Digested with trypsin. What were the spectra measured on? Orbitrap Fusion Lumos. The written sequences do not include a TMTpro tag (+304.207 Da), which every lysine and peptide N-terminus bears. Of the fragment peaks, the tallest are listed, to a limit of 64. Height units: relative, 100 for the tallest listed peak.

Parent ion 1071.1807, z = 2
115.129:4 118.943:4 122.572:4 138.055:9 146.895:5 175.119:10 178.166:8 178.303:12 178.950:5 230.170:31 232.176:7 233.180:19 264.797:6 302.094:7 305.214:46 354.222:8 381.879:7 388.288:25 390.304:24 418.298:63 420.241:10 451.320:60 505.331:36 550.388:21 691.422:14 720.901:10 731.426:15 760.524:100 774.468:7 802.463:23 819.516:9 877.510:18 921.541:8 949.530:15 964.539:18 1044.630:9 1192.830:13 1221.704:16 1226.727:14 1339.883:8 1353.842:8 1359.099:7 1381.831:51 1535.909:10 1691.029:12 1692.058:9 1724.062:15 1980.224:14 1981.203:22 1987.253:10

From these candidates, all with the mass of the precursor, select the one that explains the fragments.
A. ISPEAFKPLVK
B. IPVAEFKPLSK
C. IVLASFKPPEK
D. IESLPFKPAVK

Answer: A
Per candidate, the matched b and y ions number 13 for A, 4 for B, 6 for C and 5 for D.

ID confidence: confident
Fragment ions: y4 (760.52); b1 (418.30); y1 (451.32); b7 (1381.83); whole tag (305.21); b2 (505.33); a1 (390.30); b5 (802.46); y2 (550.39); internal PEAFK (877.51); b6 (949.53); b4 (731.43); y10 (1724.06); b7++ (691.42); y5 (1192.83); b10 (1691.03); a6 (921.54); a7 (1353.84); a5 (774.47)